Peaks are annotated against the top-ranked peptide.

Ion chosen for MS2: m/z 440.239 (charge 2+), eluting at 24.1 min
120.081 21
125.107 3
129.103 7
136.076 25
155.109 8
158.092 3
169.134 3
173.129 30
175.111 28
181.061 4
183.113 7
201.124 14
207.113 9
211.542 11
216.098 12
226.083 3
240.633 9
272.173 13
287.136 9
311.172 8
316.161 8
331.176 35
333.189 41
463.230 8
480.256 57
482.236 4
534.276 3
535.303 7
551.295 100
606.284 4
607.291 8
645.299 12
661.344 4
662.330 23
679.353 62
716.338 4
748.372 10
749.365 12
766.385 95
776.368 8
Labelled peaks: 333.19 is y3 +GTR, 480.26 is y4 +F, 240.63 is y4(2+), 551.30 is y5 +A, 679.35 is y6 +Q, 766.39 is y7 +S, 201.12 is b2 +LS, 158.09 is y1-NH3, 316.16 is y3-NH3, 463.23 is y4-NH3, 661.34 is y6-H2O, 662.33 is y6-NH3, 331.18 is y6-H2O(2+), 748.37 is y7-H2O, 749.37 is y7-NH3, 183.11 is b2-H2O, 311.17 is b3-H2O, 173.13 is a2, 216.10 is internal SQ, 287.14 is internal SQA, 120.08 is imm. F
Likeliest peptide: LSQAFGTR (confidence 99%)
Chemical formula: C38H62N12O12
Share of listed intensity explained: 78%
Cleavages seen: 5 of 7
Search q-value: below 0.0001
Protein's organism: Brucella abortus
Observed mass: 878.463 Da
Order not fixed by the main ion series: G6-R8

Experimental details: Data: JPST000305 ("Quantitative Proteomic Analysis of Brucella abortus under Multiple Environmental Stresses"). Sample origin: Brucella abortus. Cells were washed, sonicated in lysis buffer, then proteins were reduced, alkylated and trypsin-digested in solution. Nano-LC C18, 195 min gradient, Q Exactive HF, data-dependent top-15 HCD, label-free quantification with Proteome Discoverer/SEQUEST. Conditions of this sample: strain: 104-M; material: cells. The digest was prepared with trypsin.